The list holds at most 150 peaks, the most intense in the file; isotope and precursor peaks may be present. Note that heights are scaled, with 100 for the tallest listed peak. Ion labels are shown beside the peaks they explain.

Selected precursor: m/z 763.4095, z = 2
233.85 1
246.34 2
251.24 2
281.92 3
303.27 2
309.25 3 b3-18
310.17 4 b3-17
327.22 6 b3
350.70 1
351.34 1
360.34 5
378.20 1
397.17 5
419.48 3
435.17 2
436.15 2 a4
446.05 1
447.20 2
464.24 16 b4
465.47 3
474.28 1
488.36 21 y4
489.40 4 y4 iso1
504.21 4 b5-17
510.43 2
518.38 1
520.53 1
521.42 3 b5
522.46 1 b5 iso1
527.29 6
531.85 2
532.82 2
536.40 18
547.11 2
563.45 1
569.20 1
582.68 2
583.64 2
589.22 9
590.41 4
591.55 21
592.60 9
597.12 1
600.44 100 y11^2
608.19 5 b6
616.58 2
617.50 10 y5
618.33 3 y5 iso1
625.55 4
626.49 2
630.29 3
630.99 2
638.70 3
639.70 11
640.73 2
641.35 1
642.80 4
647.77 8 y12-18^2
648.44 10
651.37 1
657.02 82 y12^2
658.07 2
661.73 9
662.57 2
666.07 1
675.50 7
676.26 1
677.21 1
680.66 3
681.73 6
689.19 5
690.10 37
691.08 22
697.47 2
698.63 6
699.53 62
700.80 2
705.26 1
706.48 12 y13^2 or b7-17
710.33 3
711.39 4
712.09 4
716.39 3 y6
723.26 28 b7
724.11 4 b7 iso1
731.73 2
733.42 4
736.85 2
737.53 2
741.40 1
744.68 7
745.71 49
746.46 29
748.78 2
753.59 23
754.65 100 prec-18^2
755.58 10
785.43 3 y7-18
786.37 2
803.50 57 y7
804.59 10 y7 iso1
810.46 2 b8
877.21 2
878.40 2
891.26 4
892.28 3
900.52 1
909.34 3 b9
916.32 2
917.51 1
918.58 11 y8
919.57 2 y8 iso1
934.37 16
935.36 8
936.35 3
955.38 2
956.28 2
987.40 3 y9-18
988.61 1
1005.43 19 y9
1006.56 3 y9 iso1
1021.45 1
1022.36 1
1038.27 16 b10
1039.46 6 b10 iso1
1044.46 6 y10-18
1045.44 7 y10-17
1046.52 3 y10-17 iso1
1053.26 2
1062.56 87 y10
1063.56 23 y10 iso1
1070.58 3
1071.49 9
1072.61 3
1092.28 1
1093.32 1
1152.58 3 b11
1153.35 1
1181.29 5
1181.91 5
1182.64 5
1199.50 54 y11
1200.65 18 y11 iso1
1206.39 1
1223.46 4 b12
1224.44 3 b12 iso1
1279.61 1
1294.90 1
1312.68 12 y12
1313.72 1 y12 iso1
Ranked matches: {"NVIHGSDSVENARK": "99%"}
Theoretical neutral mass: 1524.7645 Da | Error: +26.2 ppm | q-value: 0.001 | Taxon: Oryza sativa | Stretches of unproven order: N1-V2, R13-K14

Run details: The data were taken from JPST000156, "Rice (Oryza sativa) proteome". Source organism: Oryza sativa. Sample conditions: material: undifferentiated cultured cells; extract: tryptic digest; fraction: SCX fraction 5. Digest: trypsin. MS used: LTQ Orbitrap. Fragment tolerance: 0.5 m/z.